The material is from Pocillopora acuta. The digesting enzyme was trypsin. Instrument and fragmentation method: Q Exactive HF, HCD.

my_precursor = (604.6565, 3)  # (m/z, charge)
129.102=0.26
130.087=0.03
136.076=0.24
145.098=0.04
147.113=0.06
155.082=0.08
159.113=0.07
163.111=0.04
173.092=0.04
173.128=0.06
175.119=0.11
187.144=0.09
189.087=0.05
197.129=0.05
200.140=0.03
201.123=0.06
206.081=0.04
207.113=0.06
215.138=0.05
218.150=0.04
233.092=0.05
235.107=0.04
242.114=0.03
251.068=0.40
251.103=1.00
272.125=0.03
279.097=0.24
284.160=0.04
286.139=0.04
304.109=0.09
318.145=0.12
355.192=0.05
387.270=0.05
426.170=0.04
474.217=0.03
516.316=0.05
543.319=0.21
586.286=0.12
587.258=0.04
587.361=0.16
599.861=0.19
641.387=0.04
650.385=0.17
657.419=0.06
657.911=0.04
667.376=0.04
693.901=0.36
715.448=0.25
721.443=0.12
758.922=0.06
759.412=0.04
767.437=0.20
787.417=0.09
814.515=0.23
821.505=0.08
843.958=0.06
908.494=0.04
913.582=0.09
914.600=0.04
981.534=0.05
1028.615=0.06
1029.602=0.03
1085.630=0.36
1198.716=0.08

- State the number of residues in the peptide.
  Number of residues: 16.

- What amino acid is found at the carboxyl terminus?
  It is arginine (R).

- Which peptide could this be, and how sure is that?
  DYFSTIGDVVKAEVIR (high, 99%)

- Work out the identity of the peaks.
  136.076 = immonium Y | 175.119 = y1 | 187.144 = int TI-CO | 189.087 = int ST | 197.129 = int TI-H2O | 200.140 = int KA | 207.113 = int FS-CO | 215.138 = int TI | 235.107 = int FS | 251.103 = a2 | 272.125 = int GDV | 279.097 = b2 | 286.139 = int IGD | 387.270 = y3 | 426.170 = b3 | 516.316 = y4 | 543.319 = y10++ | 599.861 = y11++ | 641.387 = y12-H2O++ | 650.385 = y12++ | 693.901 = y13++ | 715.448 = y6 | 758.922 = y14-NH3++ | 767.437 = y14++ | 814.515 = y7 | 913.582 = y8 | 1028.615 = y9 | 1085.630 = y10 | 1198.716 = y11

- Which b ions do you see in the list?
  b2 and b3.

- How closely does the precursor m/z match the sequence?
  By calculation the m/z is 604.6561, which means an error of +0.6 ppm.

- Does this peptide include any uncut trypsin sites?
  The peptide has 1, after K11.

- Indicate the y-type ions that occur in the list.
  y1, y3, y4, y6, y7, y8, y9, y10, y11, y12, y13 and y14.